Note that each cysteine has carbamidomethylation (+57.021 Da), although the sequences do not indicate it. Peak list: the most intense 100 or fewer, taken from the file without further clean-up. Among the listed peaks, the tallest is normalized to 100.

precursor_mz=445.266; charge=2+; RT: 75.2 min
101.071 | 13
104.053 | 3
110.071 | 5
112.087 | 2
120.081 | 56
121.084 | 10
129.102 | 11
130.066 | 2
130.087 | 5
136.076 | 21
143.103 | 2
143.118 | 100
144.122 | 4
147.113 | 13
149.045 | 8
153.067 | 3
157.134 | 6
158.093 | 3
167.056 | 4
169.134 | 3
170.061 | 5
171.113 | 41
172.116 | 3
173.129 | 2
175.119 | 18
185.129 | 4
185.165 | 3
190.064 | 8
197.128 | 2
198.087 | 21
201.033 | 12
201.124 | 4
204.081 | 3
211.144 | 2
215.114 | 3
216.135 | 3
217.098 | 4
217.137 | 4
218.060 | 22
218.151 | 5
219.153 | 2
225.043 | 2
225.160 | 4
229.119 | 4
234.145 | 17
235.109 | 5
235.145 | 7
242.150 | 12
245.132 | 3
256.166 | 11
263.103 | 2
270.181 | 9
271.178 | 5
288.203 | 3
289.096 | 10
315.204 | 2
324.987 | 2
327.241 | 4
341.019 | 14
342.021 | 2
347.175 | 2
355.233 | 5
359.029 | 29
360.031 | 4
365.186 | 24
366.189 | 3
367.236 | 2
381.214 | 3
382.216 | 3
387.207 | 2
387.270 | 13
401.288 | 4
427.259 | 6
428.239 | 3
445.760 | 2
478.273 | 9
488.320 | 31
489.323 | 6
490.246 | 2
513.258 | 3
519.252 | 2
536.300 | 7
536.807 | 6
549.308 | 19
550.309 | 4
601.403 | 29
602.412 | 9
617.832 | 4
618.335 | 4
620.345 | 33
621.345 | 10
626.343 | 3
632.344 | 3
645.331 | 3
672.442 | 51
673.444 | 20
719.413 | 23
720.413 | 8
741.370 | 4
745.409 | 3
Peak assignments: 147.113 is y1 +K, 234.145 is y2 +S, 365.186 is y3 +M, 478.273 is y4 +I, 549.308 is y5 +A, 620.345 is y6 +A, 719.413 is y7 +V, 171.113 is b2 +GI, 270.181 is b3 +V, 129.102 is y1-H2O, 130.087 is y1-NH3, 216.135 is y2-H2O, 347.175 is y3-H2O, 143.118 is a2, 242.150 is internal VAA, 256.166 is internal AAI, 355.233 is internal IVAA, 387.207 is internal AAIM, 104.053 is immonium M, 144.122 is a2 13C, 172.116 is b2 13C, 366.189 is y3 13C, 550.309 is y5 13C, 621.345 is y6 13C, 720.413 is y7 13C
Suggested sequence: GIVAAIMSK 90%
Modifications: none | Elemental formula: C39H72N10O11S | Explained intensity: 39% | Observed mass: 888.517 Da | Order taken from the database: G1-I2
Likely also present: GCALSLLR/2 at m/z 445.25, with 175.119 is y1, 218.060 is b2, 288.203 is y2, 289.096 is b3, 401.288 is y3, 488.320 is y4, 601.403 is y5, 672.442 is y6

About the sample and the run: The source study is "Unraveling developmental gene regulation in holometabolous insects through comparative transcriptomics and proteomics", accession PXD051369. Species of origin: Bombyx mori. Sample conditions: material: whole animal; time: egg, freshly laid (white); stage: egg. The digestion used trypsin. Acquisition: HCD on Orbitrap Exploris 480.